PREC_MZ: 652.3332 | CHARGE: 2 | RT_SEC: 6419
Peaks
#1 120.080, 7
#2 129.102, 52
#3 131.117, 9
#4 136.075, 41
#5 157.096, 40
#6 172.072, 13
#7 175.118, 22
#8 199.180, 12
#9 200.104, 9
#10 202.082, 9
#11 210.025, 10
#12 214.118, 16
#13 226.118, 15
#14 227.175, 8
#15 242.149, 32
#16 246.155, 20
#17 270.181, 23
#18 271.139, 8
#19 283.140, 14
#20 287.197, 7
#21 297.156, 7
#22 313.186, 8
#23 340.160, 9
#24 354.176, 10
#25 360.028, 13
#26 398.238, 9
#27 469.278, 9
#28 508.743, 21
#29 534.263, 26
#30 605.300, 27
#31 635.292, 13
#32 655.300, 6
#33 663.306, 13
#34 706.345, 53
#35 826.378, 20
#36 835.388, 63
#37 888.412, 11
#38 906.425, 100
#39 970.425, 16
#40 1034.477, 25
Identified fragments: 129.102 a1, 157.096 b1, 175.118 y1, 200.104 int(QA), 202.082 int(SN), 242.149 int(LQ), 246.155 y2, 270.181 b2, 313.186 int(LQA), 398.238 b3, 469.278 b4, 508.743 y10-H2O++, 534.263 y5, 605.300 y6, 706.345 y7, 835.388 y8, 888.412 y9-H2O, 906.425 y9, 1034.477 y10
Candidate peptides:
* [Carbamyl]-LLQAETASNSAR (probable, 90%)
Modifications: carbamylation on the N-terminus
Chemical formula: C52H90N18O21
Monoisotopic mass: 1302.6528 Da
Error: -0.7 ppm
Bond coverage: 9 of 11
Species: Homo sapiens
Precursor neutral mass: 1302.652 Da
Order taken from the database: S8-S10

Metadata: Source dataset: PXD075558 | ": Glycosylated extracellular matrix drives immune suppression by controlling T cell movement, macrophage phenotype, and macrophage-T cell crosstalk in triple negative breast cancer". The origin of the sample is Homo sapiens. Decellularized tissue solubilised in 8 M urea, reduced and alkylated, PNGase F, LysC and trypsin digestion, C18 desalting, label-free Q Exactive Plus with Ultimate 3000 LC. Proteolysis was carried out with trypsin.